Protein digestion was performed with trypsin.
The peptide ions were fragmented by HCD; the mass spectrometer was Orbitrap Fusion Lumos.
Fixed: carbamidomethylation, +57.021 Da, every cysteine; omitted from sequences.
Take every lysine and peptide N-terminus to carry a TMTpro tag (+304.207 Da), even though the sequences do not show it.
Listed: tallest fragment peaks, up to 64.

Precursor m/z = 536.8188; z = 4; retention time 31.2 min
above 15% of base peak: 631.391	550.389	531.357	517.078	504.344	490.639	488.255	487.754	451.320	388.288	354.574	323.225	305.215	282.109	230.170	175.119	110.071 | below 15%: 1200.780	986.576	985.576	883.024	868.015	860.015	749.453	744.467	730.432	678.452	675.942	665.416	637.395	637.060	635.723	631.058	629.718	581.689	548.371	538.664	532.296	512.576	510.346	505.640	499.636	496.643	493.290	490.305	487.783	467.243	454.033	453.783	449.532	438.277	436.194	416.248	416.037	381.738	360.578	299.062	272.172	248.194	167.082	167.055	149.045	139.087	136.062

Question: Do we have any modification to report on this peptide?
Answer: Yes: phosphorylation on S4.

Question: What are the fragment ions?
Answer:
451.320 → y1
550.389 → y2
744.467 → y4
985.576 → y7
493.290 → y7^2
532.296 → b9^3
531.357 → b4-H3PO4^2
436.194 → internal-PGSGH
110.071 → H immonium
305.215 → whole tag
986.576 → y7 M+1

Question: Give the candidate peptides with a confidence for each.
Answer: RVKS[Phospho]PGSGHVK
Estimated confidence: 99%

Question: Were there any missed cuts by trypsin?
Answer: Yes, 2; the enzyme did not cut after R1 and K3.

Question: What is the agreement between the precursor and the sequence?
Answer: Theoretical m/z 536.8185; mass error +0.6 ppm.